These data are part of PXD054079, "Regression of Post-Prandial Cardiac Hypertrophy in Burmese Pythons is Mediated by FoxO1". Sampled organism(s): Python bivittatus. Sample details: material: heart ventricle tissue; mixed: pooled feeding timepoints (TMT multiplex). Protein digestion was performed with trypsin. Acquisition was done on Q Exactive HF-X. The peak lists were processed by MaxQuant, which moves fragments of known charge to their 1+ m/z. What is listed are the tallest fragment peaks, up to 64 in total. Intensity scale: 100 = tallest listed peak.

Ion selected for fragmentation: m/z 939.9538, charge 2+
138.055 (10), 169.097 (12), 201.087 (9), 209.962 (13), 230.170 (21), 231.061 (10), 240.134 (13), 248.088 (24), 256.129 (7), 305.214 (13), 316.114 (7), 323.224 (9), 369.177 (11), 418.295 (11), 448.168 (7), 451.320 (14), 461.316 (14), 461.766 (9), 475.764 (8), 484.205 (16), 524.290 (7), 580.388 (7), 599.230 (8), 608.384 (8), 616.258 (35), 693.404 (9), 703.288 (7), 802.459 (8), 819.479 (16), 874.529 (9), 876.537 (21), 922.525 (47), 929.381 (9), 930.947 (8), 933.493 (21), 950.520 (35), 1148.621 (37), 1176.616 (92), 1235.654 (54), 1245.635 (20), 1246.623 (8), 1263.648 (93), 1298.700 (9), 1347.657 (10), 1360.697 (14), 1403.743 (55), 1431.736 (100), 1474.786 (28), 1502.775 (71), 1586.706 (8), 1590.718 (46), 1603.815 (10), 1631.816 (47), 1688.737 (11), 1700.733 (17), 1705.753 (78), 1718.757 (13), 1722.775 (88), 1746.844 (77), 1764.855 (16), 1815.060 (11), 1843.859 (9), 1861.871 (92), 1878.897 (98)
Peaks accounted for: y2 (248.088) | y4 (448.168) | y6 (616.258) | y7 (703.288) | y9 (929.381) | b1 (461.316) | b2 (608.384) | b4 (819.479) | b5 (950.520) | b7 (1176.616) | b8 (1263.648) | b9 (1360.697) | b10 (1431.736) | b11 (1502.775) | b12 (1631.816) | b13 (1746.844) | y2-17 (231.061) | y6-17 (599.230) | b4-17 (802.459) | b5-17 (933.493) | b8-18 (1245.635) | b8-17 (1246.623) | a2 (580.388) | a5 (922.525) | a7 (1148.621) | a8 (1235.654) | a10 (1403.743) | a11 (1474.786) | a12 (1603.815) | precursor-18^2+ (930.947) | precursor (1878.897) | int PA (169.097) | int AE (201.087) | int PAA (240.134) | int SPA (256.129) | int AED (316.114) | int PAAE (369.177) | int PAAED (484.205) | intact tag (305.214)
Leading candidate: [TMTpro]-RFPNMPESPAAEDN (prob. 0.99)
Elemental formula: C74[13C]7H124N20[15N]2O27S
Calculated mass: 1877.8903 Da
Backbone bonds with an ion: 11 of 13
Protein's organism: Python bivittatus